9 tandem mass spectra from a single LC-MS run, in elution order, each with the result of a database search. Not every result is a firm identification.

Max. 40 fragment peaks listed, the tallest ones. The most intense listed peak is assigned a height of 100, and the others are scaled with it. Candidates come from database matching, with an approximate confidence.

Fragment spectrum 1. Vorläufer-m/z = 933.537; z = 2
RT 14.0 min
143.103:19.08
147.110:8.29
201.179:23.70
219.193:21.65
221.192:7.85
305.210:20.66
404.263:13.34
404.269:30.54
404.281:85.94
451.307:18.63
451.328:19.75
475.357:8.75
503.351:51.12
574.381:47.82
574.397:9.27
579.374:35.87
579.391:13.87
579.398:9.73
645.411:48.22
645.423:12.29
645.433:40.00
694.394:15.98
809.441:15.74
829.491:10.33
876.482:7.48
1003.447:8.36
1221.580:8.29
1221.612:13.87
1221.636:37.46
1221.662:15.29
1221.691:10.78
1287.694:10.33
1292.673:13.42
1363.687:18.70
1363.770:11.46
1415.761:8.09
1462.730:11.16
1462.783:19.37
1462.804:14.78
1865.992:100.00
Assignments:
y3 +GAK[iTRAQ8plex]	579.374
y4 +D	694.394
y5 +D	809.441
y9	1221.636
y10 +A	1292.673
y11 +A	1363.687
y12 +V	1462.783
b1 +[iTRAQ8plex]-V	404.281
b2 +V	503.351
b3 +A	574.381
b4 +A	645.423
b10	1287.694
a2	475.357
Putative peptide: [iTRAQ8plex]-VVAAPSIDDDGAK[iTRAQ8plex], very strong, 99%
From protein: Patellin-3 (Ahy_A03g012295, A0A445DT01)
Location: 139-151

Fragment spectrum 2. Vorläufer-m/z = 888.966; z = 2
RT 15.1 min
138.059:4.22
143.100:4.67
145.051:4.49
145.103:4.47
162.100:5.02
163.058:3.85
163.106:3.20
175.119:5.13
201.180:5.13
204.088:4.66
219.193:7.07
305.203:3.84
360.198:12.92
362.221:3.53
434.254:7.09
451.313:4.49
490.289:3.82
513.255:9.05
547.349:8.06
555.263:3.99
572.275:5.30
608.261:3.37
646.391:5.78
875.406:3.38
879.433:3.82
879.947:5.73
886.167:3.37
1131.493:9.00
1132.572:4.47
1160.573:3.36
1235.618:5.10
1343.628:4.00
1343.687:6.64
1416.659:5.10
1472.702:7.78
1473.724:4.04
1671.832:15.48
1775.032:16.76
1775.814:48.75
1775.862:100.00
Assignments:
y1 +R	175.119
y9	875.406
y13	1131.493
y15 +LV	1343.687
b1 +[iTRAQ8plex]-E	434.254
b2 +L	547.349
parent-18^2	879.947
Putative peptide: [iTRAQ8plex]-ELVGGAAMGGGHFGGR, strong, 90%

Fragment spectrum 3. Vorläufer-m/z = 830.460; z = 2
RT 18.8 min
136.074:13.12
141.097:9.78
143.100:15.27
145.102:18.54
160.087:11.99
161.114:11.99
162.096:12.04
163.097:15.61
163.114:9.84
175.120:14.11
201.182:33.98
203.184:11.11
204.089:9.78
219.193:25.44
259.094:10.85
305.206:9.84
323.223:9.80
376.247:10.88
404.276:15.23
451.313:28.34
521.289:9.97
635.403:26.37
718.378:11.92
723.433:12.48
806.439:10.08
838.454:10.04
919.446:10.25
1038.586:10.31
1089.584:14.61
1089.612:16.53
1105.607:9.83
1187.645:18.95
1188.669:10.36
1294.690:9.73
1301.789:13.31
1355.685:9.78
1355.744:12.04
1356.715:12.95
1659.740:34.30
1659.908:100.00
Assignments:
y1 +K[iTRAQ8plex]	451.313
y7	1105.607
b3 +[iTRAQ8plex]-SYY	718.378
imm(Y)	136.074
Putative peptide: [iTRAQ8plex]-SYYFSGSLK[iTRAQ8plex], strong, 90%

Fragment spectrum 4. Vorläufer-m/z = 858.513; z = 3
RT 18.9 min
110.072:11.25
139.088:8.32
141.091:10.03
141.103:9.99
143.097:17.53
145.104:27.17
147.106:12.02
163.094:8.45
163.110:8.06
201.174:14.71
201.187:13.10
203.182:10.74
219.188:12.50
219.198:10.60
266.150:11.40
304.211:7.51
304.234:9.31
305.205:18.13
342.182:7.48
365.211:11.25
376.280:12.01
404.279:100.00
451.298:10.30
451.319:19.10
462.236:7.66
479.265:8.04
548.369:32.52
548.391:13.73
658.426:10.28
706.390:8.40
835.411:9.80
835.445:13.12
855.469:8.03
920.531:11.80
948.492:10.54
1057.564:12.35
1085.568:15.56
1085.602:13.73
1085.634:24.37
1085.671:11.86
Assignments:
y1 +K[iTRAQ8plex]	451.319
y2 +P	548.369
y7	1085.671
y17^2	1085.602
b1 +[iTRAQ8plex]-V	404.279
a1	376.280
internal-PPA	266.150
imm(H)	110.072
Putative peptide: [iTRAQ8plex]-VPPAVNQVELHPALQQPK[iTRAQ8plex], weak, 60%; something else, weak, 40%

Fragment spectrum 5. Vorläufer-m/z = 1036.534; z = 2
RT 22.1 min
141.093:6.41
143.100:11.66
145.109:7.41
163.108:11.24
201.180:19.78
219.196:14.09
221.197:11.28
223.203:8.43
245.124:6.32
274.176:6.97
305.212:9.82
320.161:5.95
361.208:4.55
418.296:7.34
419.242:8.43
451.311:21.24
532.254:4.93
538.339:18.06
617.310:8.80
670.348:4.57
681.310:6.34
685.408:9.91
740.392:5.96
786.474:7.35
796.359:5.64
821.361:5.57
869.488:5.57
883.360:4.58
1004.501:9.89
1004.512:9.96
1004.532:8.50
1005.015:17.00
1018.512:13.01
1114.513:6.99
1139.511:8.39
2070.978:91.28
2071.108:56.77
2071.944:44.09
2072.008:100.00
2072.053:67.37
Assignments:
y1 +K[iTRAQ8plex]	451.311
y2 +S	538.339
y3 +F	685.408
y4 +T	786.474
b1 +[iTRAQ8plex]-N	419.242
b3 +M[Oxidation]D	681.310
b3-64	617.310
parent-64^2	1004.501
Putative peptide: [iTRAQ8plex]-NM[Oxidation]DDDEVFTFSK[iTRAQ8plex], strong, 90%
From protein: pyridoxal 5'-phosphate synthase (glutamine hydrolyzing) (Ahy_A10g051260, A0A444WX78)
Location: 192-203

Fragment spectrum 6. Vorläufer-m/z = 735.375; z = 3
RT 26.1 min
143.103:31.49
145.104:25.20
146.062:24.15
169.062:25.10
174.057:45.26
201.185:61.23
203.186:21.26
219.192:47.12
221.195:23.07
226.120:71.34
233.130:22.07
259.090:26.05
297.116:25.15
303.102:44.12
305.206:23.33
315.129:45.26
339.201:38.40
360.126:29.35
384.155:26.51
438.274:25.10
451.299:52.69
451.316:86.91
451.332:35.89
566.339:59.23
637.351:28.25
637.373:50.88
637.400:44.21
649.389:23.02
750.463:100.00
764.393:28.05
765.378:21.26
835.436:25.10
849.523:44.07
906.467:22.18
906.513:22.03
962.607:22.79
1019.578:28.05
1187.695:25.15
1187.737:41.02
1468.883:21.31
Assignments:
y1 +K[iTRAQ8plex]	451.316
y2 +D	566.339
y3 +A	637.373
y4 +L	750.463
y5 +V	849.523
y6 +L	962.607
y8 +PQ	1187.737
b1 +[Acetyl]-M	174.057
b2 +E	303.102
b3 +G	360.126
y9-18^2	649.389
a1	146.062
internal-EGQ-18	297.116
internal-EGQ	315.129
internal-PQL	339.201
Putative peptide: [Acetyl]-MEGQEGSQQPQLVLADK[iTRAQ8plex], very strong, 99%

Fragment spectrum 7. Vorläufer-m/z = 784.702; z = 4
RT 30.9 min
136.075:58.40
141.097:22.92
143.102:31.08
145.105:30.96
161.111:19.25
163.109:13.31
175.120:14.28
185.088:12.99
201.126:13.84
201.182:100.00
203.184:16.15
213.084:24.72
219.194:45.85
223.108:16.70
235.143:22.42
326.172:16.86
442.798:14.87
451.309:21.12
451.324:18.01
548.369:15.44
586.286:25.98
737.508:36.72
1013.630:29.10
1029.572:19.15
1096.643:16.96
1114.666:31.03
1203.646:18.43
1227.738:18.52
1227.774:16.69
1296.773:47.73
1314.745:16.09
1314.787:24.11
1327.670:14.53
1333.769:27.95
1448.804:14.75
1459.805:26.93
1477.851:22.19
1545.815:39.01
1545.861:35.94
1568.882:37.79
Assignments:
y1 +K[iTRAQ8plex]	451.324
y8	1333.769
y9 +D	1448.804
y10 +P	1545.861
b1 +[iTRAQ8plex]-K[iTRAQ8plex]	737.508
b2^2 +F	442.798
b3 +E	1013.630
b4 +T	1114.666
b5 +L	1227.738
b6 +S	1314.787
b7 +Y	1477.851
y7-17	1203.646
b4-18	1096.643
b6-18	1296.773
internal-LPD	326.172
imm(Y)	136.075
Putative peptide: [iTRAQ8plex]-K[iTRAQ8plex]FETLSYLPDLNEEQLRK[iTRAQ8plex], very strong, 99%
From protein: Ribulose bisphosphate carboxylase small subunit, chloroplastic (RBCS, A0A444X9E1)
Location: 69-86

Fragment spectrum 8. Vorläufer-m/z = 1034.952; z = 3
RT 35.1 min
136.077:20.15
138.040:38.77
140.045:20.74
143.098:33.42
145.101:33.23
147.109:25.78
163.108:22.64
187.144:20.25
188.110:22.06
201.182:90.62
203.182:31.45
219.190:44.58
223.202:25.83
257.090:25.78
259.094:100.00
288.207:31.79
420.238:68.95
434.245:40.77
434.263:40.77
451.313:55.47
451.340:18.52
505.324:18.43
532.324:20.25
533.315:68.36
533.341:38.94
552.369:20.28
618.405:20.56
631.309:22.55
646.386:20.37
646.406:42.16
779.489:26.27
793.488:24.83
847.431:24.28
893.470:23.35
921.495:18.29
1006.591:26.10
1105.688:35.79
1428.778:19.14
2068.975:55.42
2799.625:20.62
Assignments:
y1 +K[iTRAQ8plex]	451.313
y2 +T	552.369
y4 +NL	779.489
y7 +NVL	1105.688
b1 +[iTRAQ8plex]-D	420.238
b2 +L	533.315
b3 +I	646.406
b4 +F	793.488
a2	505.324
a3	618.405
Putative peptide: [iTRAQ8plex]-DLIFQGDASISK[iTRAQ8plex]NNVLNLTK[iTRAQ8plex], strong, 90%

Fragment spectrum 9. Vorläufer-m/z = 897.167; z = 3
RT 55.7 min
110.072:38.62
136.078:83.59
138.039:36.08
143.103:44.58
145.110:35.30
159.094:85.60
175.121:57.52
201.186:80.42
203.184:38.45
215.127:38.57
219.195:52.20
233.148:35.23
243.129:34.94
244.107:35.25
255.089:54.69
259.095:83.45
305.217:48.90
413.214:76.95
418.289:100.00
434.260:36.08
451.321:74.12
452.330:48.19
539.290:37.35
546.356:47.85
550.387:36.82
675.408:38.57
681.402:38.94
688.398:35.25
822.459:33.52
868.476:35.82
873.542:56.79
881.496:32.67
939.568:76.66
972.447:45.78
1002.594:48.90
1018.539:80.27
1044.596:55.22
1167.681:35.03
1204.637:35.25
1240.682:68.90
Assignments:
y1 +R	175.121
y9	939.568
y11 +EV	1167.681
b5	873.542
b6 +E	1002.594
imm(Y)	136.078
cleaved tag	305.217
Putative peptide: [iTRAQ8plex]-VVEQLEYQGTAEVPELAALGLR, weak, 60%; something else, weak, 40%

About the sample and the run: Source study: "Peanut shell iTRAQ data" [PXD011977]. Taxon: Arachis hypogaea. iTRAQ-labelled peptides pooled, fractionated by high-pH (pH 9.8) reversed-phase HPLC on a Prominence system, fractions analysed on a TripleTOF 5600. Sample conditions: run type: fraction series; material: shell; extract: high-pH reversed-phase peptide fraction; itraq channels: mixed treatment conditions. Enzymatic digestion was performed using trypsin. The spectra were recorded on TripleTOF 5600.